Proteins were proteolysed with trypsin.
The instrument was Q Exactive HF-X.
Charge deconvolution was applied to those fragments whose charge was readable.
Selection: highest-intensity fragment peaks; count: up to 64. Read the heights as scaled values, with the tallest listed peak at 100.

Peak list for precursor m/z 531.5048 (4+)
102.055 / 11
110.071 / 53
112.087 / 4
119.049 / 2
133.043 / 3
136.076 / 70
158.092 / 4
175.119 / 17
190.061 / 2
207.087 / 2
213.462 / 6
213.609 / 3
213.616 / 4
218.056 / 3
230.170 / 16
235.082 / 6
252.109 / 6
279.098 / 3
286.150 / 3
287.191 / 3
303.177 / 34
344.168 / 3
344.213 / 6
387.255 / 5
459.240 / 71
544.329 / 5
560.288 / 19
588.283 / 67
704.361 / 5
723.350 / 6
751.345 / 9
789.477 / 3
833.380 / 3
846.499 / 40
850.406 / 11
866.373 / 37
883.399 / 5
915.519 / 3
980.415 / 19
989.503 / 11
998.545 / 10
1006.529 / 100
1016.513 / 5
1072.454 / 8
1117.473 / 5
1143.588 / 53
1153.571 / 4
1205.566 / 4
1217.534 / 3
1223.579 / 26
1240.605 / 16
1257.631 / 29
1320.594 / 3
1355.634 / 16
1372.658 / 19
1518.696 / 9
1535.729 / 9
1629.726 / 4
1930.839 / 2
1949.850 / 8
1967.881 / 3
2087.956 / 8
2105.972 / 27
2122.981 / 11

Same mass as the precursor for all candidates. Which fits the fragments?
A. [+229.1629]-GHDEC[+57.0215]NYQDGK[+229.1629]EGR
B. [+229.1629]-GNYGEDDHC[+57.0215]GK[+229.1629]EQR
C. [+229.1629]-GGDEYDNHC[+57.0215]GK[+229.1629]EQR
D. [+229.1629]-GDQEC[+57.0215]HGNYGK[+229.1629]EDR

The answer is C.

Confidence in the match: 99%
What each peak is:
102.055,imm. E
110.071,imm. H
112.087,imm. R-NH3
133.043,imm. C(cam)
136.076,imm. Y
158.092,y1-NH3
175.119,y1
230.170,intact tag
252.109,internal NH
279.098,internal YD
286.150,y2-NH3
287.191,b1
303.177,y2
344.213,b2
459.240,b3
544.329,internal GK[+229.1629]E
560.288,a4
588.283,b4
704.361,internal C[+57.0215]GK[+229.1629]E
723.350,a5
751.345,b5
789.477,y4
846.499,y5
866.373,b6
980.415,b7
989.503,y6-NH3
1006.529,y6
1117.473,b8
1143.588,y7
1240.605,y8-NH3
1257.631,y8
1355.634,y9-NH3
1372.658,y9
1518.696,y10-NH3
1535.729,y10